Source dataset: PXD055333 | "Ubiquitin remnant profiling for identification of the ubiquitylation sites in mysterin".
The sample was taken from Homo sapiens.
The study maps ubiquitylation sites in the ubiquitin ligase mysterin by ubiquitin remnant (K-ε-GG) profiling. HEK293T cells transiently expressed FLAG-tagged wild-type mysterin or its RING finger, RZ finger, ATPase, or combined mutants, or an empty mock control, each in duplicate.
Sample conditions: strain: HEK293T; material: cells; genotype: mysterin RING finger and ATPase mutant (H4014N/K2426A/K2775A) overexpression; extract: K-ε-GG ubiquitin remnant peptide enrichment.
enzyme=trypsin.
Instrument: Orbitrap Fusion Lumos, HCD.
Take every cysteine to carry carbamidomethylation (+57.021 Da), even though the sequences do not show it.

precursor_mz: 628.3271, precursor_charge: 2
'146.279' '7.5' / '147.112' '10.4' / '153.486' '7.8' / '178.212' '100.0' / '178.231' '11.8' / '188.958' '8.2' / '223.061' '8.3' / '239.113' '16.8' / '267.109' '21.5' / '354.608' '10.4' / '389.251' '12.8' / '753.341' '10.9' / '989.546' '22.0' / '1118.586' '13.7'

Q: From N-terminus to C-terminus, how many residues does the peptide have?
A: It contains 9 residues.

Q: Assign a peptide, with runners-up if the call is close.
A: HELQVEMK[GG]K
Estimated confidence: high

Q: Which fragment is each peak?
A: 147.112 y1, 239.113 a2, 267.109 b2, 389.251 y2, 989.546 y7, 1118.586 y8

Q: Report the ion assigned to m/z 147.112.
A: Peak m/z 147.112 -> y1: the last residue (K), charge 1+.